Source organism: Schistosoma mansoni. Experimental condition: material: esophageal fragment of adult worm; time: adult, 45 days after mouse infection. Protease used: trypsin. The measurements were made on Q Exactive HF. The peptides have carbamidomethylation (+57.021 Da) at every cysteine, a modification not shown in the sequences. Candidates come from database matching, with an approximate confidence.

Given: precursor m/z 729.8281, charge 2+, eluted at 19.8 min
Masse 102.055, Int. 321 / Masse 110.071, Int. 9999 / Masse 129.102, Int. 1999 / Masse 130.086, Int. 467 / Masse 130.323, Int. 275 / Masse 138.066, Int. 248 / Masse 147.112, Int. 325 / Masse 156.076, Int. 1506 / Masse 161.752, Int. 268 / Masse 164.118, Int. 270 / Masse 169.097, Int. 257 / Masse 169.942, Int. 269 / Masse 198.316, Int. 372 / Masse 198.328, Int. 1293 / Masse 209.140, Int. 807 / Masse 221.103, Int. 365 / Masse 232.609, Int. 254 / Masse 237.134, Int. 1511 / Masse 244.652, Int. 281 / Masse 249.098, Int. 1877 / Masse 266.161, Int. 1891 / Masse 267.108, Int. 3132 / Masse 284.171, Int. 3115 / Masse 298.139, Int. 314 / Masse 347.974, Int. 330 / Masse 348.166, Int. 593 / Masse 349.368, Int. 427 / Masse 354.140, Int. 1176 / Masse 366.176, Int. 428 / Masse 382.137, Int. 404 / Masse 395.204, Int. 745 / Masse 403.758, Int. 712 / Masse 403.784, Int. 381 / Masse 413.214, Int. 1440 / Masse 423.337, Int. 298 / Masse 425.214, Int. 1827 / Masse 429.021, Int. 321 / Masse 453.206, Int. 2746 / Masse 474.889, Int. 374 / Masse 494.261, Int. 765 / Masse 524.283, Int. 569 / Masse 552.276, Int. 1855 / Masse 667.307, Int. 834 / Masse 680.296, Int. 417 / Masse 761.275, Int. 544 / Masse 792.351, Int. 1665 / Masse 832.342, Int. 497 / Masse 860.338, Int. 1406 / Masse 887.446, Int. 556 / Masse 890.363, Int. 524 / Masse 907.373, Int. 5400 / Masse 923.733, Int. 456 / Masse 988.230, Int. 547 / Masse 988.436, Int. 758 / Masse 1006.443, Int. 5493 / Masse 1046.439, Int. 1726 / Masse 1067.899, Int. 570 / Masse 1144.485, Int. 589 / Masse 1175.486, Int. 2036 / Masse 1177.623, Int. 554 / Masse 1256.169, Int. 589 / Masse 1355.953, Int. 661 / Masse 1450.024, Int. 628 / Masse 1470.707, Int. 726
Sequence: VSEHVDTYDEHK
Estimated confidence: 99%
Competing matches: none
Modifications: none
Error: -0.4 ppm
Cleavages seen: 7 of 11
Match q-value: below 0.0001
Protein: SmKK7 (G4VTQ0)
Position in protein: 65-76
Organism: Schistosoma mansoni
Fragment assignments:
- y1, 147.112
- y2, 284.171
- y3, 413.214
- y6, 792.351
- y7, 907.373
- y8, 1006.443
- y11 2+, 680.296
- b4, 453.206
- b5, 552.276
- b6, 667.307
- b9, 1046.439
- b10, 1175.486
- y1-H2O, 129.102
- y1-NH3, 130.086
- y2-H2O, 266.161
- y3-H2O, 395.204
- y7-NH3, 890.363
- y8-H2O, 988.436
- b2-H2O, 169.097
- b3-H2O, 298.139
- a4, 425.214
- a5, 524.283
- HV-CO internal, 209.140
- HV internal, 237.134
- EH-H2O internal, 249.098
- EH internal, 267.108
- EHV-H2O internal, 348.166
- SEH internal, 354.140
- EHV internal, 366.176
- DEH internal, 382.137
- imm. E, 102.055
- imm. H, 110.071